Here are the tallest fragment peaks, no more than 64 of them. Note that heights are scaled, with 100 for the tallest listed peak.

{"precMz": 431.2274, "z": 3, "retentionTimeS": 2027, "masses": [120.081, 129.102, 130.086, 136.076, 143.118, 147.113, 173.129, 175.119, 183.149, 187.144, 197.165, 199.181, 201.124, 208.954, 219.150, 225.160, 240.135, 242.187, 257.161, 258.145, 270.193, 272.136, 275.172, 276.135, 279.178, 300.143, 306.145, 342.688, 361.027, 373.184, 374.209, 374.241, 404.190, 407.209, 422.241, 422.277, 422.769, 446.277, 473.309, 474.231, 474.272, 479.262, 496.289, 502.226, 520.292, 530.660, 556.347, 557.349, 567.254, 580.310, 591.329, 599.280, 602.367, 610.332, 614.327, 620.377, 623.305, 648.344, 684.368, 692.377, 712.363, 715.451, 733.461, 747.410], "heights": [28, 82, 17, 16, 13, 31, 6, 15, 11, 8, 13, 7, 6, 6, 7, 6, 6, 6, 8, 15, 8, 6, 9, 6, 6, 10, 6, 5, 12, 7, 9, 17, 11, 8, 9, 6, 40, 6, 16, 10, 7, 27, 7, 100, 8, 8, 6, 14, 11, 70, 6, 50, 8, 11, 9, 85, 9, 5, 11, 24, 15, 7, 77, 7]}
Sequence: DRTEPITGFQK (99%)
PTMs: none; Calculated mass: 1290.6568 Da; Explained intensity: 48%; Cleavages seen: 9 of 10; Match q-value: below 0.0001; Order not fixed by the main ion series: D1-R2
Explained peaks: 120.081 immonium F | 129.102 y1-H2O | 130.086 y1-NH3 | 147.113 y1 | 240.135 y4^2 | 257.161 y2-H2O | 258.145 y2-NH3 | 272.136 b2 | 275.172 y2 | 300.143 b5^2 | 306.145 TGF internal | 373.184 b3 | 407.209 b7^2 | 422.241 y3 | 474.231 a4 | 479.262 y4 | 502.226 b4 | 580.310 y5 | 599.280 b5 | 684.368 a6 | 712.363 b6
Probable co-eluting peptide: RLPENLYNDR, 3+, precursor 430.56. Ions: 175.119 y1 | 270.193 b2 | 404.190 y3 | 496.289 b4 | 567.254 y4 | 610.332 b5

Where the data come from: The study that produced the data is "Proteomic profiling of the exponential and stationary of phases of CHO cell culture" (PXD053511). Taxonomy: Cricetulus griseus. Experimental condition: strain: CHO-K1GS (non-antibody producing); material: cell pellet; medium: CD FortiCHO with 4 mM L-glutamine; treatment: cycloheximide before harvest; dose: 100 µg/ml for 5 min; time: 96 h (exponential phase). The proteins underwent trypsin digestion. Instrument: Orbitrap Eclipse (fragmentation by HCD).